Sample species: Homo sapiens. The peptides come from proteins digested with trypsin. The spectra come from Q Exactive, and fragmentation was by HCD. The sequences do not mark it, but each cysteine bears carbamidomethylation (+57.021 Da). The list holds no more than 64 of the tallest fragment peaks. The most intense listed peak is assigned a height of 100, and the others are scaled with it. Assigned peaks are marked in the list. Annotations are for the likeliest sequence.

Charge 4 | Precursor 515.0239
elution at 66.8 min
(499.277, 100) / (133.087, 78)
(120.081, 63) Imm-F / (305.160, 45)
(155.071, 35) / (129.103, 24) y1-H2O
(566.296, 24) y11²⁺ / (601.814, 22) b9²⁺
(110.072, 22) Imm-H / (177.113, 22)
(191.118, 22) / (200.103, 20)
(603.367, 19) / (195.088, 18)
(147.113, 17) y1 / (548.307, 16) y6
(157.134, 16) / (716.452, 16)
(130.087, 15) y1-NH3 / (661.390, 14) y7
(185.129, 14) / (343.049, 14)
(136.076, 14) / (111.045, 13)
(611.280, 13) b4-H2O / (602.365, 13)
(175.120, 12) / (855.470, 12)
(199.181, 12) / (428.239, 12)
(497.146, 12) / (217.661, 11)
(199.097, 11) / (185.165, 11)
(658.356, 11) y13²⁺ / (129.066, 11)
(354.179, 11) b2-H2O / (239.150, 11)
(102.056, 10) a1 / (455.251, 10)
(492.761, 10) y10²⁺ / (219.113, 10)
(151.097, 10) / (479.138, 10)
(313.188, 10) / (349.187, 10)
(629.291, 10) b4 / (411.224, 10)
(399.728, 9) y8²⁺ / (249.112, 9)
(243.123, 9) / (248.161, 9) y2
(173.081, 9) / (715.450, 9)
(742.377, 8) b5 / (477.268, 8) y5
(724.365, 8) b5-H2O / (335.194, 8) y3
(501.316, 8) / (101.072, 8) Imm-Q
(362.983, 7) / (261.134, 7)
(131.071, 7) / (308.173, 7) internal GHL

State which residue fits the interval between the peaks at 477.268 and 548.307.
Gap: 71.039 | Match: alanine (A) | Residue mass: 71.037

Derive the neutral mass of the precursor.
2056.066 Da, which is the difference m/z − 1.00728 multiplied by 4.

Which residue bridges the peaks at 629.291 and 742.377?
Spacing 113.086 -> leucine or isoleucine (L/I), residue mass 113.084.

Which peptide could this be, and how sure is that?
#1 EK(gg)QEILAFEGHLAAASTK (very strong, 99%)

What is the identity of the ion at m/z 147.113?
The signal at m/z 147.113 corresponds to y1, namely the last residue (K), charge 1+.

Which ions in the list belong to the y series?
y1, y2, y3, y5, y6, y7, y8, y10, y11 and y13.

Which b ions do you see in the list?
b4, b5 and b9.

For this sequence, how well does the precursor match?
The theoretical m/z is 515.0220, which gives an error of +3.7 ppm.